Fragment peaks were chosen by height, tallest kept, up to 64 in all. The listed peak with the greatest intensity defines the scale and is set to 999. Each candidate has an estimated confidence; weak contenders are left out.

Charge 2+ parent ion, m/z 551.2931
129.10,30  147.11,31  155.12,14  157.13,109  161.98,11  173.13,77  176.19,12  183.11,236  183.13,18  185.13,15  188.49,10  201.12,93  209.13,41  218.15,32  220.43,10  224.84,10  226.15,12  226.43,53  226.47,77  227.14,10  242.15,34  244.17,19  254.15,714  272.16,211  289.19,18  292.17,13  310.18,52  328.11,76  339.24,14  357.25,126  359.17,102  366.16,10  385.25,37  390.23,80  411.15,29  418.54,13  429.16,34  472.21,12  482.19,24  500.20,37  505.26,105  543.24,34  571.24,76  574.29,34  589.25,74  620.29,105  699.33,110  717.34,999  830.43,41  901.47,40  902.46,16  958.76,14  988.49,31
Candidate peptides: {"LSAIPN[Deamidated]DTAAK": "99%"}
Formula: C47H80N12O18 | Monoisotopic mass: 1100.5714 Da | Organism: Homo sapiens | Measured neutral mass: 1100.572 Da | Order not shown by the fragments: none
Fragment matches:
y1-H2O+	129.10
y1+	147.11
internal AI-CO	157.13
a2+	173.13
b2-H2O+	183.11
internal AI	185.13
b2+	201.12
y2+	218.15
a3+	244.17
b3-H2O+	254.15
b3+	272.16
y3+	289.19
internal PN[Deamidated]D	328.11
a4+	357.25
y7++	359.17
b4+	385.25
y4+	390.23
internal PN[Deamidated]DT	429.16
internal PN[Deamidated]DTA	500.20
y5+	505.26
internal PN[Deamidated]DTAA	571.24
y6+	620.29
y7-H2O+	699.33
y7+	717.34
y8+	830.43
y9+	901.47
y10+	988.49

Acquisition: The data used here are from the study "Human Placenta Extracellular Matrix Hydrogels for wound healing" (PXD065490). The sample is from Homo sapiens. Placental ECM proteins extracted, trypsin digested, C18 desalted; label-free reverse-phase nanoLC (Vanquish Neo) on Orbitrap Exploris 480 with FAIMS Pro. Sample conditions: material: decellularized placental extracellular matrix. Digestion protease: trypsin. For these measurements the instrument was Orbitrap Exploris 480.